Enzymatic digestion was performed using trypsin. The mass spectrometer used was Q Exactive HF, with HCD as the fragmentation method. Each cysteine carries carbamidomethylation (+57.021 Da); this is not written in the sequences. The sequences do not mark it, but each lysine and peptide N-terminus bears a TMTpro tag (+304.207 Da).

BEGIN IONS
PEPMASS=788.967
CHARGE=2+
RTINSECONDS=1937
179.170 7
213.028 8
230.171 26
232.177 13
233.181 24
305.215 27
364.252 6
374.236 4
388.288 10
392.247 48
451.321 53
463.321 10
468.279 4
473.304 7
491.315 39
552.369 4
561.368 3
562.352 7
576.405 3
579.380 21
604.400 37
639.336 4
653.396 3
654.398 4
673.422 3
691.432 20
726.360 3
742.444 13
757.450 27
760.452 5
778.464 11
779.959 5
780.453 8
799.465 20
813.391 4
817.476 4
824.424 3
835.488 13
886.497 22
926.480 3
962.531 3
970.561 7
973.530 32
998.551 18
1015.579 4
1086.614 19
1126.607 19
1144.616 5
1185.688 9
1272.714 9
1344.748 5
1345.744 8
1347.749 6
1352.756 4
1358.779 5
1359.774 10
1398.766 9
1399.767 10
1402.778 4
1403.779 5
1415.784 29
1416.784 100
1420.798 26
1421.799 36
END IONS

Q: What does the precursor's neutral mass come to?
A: Take the m/z, subtract 1.00728, multiply what remains by 2, and you get 1575.919 Da.

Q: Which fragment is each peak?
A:
  451.321 y1 +K
  579.380 y2 +Q
  742.444 y3 +Y
  799.465 y4 +G
  886.497 y5 +S
  973.530 y6 +S
  1086.614 y7 +L
  1185.688 y8 +V
  392.247 b1 +S
  491.315 b2 +V
  604.400 b3 +L
  691.432 b4 +S
  778.464 b5 +S
  835.488 b6 +G
  998.551 b7 +Y
  1126.607 b8 +Q
  561.368 y2-H2O
  562.352 y2-NH3
  473.304 b2-H2O
  673.422 b4-H2O
  760.452 b5-H2O
  817.476 b6-H2O
  364.252 a1
  463.321 a2
  576.405 a3
  970.561 a7
  779.959 precursor-H2O++
  780.453 precursor-NH3++
  305.215 tag ion

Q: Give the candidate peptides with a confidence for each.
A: SVLSSGYQK 99%